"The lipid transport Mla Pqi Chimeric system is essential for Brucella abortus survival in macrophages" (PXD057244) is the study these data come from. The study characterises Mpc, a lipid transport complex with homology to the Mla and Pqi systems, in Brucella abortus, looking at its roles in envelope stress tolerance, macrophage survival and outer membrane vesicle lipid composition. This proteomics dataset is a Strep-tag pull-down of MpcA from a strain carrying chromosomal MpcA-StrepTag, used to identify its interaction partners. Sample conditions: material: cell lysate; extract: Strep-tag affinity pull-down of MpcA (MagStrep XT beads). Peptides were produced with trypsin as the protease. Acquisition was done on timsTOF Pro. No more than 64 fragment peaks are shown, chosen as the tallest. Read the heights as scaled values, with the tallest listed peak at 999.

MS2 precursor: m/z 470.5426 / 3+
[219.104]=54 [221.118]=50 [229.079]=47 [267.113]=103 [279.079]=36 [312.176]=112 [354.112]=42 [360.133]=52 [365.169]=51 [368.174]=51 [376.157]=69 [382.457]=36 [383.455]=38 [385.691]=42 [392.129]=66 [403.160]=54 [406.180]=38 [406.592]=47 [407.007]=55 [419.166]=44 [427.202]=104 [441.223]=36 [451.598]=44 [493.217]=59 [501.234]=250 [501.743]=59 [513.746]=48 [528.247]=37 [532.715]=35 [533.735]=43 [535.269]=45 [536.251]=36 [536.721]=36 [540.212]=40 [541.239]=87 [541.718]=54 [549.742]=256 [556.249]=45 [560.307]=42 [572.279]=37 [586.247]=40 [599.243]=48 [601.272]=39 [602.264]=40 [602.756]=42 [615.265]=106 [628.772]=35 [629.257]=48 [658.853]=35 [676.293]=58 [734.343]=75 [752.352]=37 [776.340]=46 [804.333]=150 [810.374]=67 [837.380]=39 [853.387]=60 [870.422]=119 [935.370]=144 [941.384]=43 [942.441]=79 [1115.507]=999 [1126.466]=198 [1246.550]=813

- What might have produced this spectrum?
  YMNMTGRDEHR 0.99

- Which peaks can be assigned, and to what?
  y3++ at 221.118, a2 at 267.113, y2 at 312.176, b3-NH3 at 392.129, y7-NH3++ at 427.202, y3 at 441.223, y8++ at 501.234, y9-NH3++ at 549.742, y4 at 556.249, y10-NH3++ at 615.265, y6-NH3 at 752.352, y7-NH3 at 853.387, y7 at 870.422, y9 at 1115.507, y10 at 1246.550

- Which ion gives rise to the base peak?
  The peak at m/z 1115.507 belongs to y9, i.e. the last 9 residues (NMTGRDEHR), charge 1+.

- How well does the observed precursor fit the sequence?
  Error in ppm: +5.9 (calculated m/z 470.5398).